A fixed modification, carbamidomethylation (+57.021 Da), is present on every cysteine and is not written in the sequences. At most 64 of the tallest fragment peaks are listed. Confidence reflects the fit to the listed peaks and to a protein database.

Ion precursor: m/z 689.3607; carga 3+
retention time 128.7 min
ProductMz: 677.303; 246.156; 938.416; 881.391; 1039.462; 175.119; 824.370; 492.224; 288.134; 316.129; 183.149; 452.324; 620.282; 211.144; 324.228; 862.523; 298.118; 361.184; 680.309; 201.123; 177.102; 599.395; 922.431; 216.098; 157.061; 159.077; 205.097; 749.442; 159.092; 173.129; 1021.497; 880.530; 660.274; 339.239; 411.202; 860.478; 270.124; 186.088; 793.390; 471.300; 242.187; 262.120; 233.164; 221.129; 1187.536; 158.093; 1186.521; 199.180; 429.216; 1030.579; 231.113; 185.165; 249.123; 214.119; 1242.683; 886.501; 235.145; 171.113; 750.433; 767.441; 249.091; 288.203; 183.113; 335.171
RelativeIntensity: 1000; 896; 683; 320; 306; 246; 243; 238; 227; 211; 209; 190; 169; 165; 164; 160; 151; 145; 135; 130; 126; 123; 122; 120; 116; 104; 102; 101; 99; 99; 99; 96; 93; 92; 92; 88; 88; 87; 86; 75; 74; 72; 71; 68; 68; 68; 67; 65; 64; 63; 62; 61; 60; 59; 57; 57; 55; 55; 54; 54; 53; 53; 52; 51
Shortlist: {"EWIKPILFTGGFGQMDAR": "99%"}
Elemental formula: C96H144N24O25S | Calculated mass: 2065.0455 Da | Matched intensity: 80% | Bond coverage: 14 of 17 | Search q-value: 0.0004 | Measured neutral mass: 2065.060 Da | Residues whose order the peaks leave open: E1-W2, K4-I6
Fragment matches:
y6 677.303
y2 246.156
y9 938.416
y8 881.391
y10 1039.462
y1 175.119
y7 824.370
y4 492.224
a2 288.134
b2 316.129
PI-CO internal 183.149
IKPI internal 452.324
y5 620.282
PI internal 211.144
PIL internal 324.228
b7-H2O 862.523
b2-H2O 298.118
y3 361.184
GF-CO internal 177.102
TGG internal 216.098
TG internal 159.077
GF internal 205.097
b6-H2O 749.442
imm. W 159.092
b7 880.530
y6-NH3 660.274
IKP internal 339.239
b3-H2O 411.202
GQ internal 186.088
PILF internal 471.300
IK internal 242.187
GGF internal 262.120
FT-CO internal 221.129
y1-NH3 158.093
y11 1186.521
b3 429.216
FT-H2O internal 231.113
FT internal 249.123
b11 1242.683
b6 767.441

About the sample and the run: The proteins were cleaved with trypsin. Data were collected on Q Exactive.